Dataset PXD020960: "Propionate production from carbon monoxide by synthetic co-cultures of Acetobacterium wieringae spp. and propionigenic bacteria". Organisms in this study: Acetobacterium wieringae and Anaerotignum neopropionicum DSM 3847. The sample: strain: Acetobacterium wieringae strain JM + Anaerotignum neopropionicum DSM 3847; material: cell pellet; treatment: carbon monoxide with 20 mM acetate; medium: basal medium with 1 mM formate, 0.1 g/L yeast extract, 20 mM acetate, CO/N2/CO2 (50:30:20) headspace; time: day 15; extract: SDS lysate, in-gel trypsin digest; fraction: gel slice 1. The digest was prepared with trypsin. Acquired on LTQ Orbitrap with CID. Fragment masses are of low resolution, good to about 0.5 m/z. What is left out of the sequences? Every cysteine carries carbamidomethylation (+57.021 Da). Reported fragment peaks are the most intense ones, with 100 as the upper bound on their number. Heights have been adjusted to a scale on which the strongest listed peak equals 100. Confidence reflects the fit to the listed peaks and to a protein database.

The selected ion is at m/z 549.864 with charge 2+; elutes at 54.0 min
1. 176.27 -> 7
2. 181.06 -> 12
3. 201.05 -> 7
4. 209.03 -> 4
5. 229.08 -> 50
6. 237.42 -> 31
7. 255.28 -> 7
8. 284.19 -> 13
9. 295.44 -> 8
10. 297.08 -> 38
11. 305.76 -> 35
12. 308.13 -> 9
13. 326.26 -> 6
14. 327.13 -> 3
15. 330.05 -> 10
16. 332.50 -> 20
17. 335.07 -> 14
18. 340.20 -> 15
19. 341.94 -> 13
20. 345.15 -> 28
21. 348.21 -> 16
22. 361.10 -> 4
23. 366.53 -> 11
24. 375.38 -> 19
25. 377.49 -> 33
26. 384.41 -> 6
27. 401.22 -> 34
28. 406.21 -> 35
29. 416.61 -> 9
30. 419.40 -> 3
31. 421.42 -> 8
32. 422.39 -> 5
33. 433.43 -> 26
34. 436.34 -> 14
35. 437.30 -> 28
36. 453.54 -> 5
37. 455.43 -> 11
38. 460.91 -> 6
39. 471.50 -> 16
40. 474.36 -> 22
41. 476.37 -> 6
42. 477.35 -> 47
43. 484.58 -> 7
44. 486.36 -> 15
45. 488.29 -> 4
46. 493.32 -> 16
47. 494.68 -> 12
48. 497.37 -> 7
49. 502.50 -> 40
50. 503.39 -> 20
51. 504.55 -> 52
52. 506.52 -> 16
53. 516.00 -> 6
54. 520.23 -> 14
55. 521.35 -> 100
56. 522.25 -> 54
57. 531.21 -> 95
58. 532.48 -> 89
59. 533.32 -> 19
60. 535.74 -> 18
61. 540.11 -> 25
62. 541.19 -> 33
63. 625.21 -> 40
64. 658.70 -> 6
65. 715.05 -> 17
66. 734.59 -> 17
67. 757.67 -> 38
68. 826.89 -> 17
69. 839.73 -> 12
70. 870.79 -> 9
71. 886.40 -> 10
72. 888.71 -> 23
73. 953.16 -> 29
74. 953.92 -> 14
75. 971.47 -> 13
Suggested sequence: DLIVALITLK
Match probability: 90%
Calculated monoisotopic mass: 1097.7060 Da
Explained intensity: 14%
Cleavages seen: 5 of 9
Protein's organism: Anaerotignum neopropionicum
Neutral mass: 1097.713 Da
Peak identities: b2 at 229.08, b6 at 625.21, y7 at 757.67, p-18^2+ at 541.19, y4 at 474.36, y6^2+ at 330.05, y8 at 870.79, a2 at 201.05, y3 at 361.10